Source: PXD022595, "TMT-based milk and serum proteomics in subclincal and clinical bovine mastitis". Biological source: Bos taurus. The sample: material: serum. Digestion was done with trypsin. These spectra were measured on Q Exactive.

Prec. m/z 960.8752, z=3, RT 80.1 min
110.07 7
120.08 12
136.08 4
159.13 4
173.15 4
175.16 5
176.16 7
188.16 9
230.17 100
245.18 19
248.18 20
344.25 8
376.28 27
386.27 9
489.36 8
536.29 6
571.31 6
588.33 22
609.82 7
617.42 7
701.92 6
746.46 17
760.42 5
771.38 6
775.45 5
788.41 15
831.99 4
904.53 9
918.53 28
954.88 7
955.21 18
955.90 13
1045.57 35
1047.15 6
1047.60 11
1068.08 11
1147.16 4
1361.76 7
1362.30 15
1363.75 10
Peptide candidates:
1. [TMT6plex]-RSDAEPSVFLFK[TMT6plex]PSDEQLK[TMT6plex], probability 0.99
Mods: a TMT 6/10/11-plex tag on the N-terminus, a TMT 6/10/11-plex tag on K12 and a TMT 6/10/11-plex tag on K19
Theoretical neutral mass: 2879.6001 Da
Cleavages seen: 12 of 18
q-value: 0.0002
From protein: IGK protein (IGK, Q05B55)
Position in protein: 133-151
Measured neutral mass: 2879.604 Da
Residues the ladder does not order: S2-D3, A4-E5, P6-V8, P13-D15
Explained peaks:
120.08: imm F
230.17: intact tag
245.18: y2(2+)
376.28: y1
386.27: b1
489.36: y2
536.29: b8(2+)
571.31: b3-NH3
588.33: b3
609.82: b9(2+)
617.42: y3
701.92: y8(2+)
746.46: y4
760.42: a5
771.38: b5-NH3
775.45: y9(2+)
788.41: b5
831.99: y10(2+)
918.53: b12(2+)
955.21: prec-NH3(3+)
1045.57: y7
1068.08: b15(2+)
1147.16: y16(2+)